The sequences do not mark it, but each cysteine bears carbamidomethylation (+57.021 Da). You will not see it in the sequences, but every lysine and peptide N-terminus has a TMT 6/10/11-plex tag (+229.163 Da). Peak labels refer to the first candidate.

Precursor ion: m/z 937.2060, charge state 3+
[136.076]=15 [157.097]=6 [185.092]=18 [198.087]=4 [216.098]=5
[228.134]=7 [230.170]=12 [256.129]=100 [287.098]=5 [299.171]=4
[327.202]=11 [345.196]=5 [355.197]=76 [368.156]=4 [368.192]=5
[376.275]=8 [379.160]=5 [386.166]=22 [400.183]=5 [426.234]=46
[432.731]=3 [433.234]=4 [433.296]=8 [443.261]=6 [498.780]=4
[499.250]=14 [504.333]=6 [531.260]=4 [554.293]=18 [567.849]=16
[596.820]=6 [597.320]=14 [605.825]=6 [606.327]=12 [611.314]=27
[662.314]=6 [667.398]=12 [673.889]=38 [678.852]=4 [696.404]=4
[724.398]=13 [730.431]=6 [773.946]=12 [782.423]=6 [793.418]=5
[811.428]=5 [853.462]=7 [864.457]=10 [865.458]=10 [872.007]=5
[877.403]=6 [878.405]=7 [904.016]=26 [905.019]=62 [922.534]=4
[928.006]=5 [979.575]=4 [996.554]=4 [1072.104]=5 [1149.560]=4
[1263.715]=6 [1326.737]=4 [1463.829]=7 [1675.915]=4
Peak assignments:
376.28 y1
433.30 y2
504.33 y3
667.40 y4
782.42 y5
853.46 y6
1263.72 y10
1463.83 y12
1675.92 y14
345.20 b1
567.85 b6^2+
673.89 b8^2+
730.43 b9^2+
773.95 b10^2+
872.01 b12^2+
922.53 b13^2+
1072.10 b16^2+
597.32 PVTLAD internal
136.08 immonium Y
230.17 intact tag
Plausible peptides:
1. DFTALKPDLSPVTLADYAGK (confidence 99%)
Calculated mass: 2808.5882 Da
Bonds covered: 13 of 19
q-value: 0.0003

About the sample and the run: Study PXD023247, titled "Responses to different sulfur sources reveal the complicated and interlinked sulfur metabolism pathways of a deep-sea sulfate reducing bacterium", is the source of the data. The sample analysed here came from Oceanidesulfovibrio marinus. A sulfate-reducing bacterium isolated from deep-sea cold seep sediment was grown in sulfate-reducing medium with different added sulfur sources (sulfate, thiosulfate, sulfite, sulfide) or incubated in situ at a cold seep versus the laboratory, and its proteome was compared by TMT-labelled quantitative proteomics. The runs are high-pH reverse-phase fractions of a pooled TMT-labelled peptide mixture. Conditions of this sample: run type: fraction series; strain: CS1; material: cells. The digestion used trypsin. Acquisition details: instrument Q Exactive Plus, fragmentation HCD.